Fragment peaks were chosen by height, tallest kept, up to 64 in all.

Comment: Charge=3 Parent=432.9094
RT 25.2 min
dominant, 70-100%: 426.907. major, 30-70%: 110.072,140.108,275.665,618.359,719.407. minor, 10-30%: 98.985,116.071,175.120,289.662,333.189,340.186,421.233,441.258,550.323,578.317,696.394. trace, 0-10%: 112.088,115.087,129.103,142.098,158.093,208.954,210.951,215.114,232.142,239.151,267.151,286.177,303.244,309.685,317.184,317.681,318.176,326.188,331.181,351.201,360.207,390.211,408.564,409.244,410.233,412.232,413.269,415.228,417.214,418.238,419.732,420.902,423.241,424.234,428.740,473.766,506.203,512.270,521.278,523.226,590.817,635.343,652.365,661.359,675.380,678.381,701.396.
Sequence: VRGQHTK(prop)TTGR
Confidence in the match: 0.90
Chemical formula: C53H93N21O17
Calculated monoisotopic mass: 1295.7058 Da
Explained intensity: 61%
Bonds covered: 7 of 10
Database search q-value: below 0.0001
From protein: Small ribosomal subunit protein uS13 (RPS18, P62269)
Precursor neutral mass: 1295.706 Da
Residues whose order the peaks leave open: V1-R2, G3-Q4, K7-T8
Labelled peaks:
y1: 175.120
y2: 232.142
y3: 333.189
y5: 618.359
y5(2+): 309.685
y6: 719.407
y6(2+): 360.207
y7(2+): 428.740
y9(2+): 521.278
b4: 441.258
b5: 578.317
b5(2+): 289.662
b6(2+): 340.186
y1-17: 158.093
y2-17: 215.114
y4-17: 417.214
y6-18: 701.396
y6-18(2+): 351.201
y7-18(2+): 419.732
y9-18(2+): 512.270
y10-17(2+): 590.817
b2-17: 239.151
b4-17: 424.234
b6-18: 661.359
b6-18(2+): 331.181
b8-18(2+): 473.766
a5: 550.323
p-18(3+): 426.907
internal TK(prop): 286.177
immonium H: 110.072
immonium R-17: 112.088

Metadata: The sample derives from Homo sapiens. Enzymatic digestion was performed using trypsin. Spectra were recorded on Q Exactive HF using HCD fragmentation.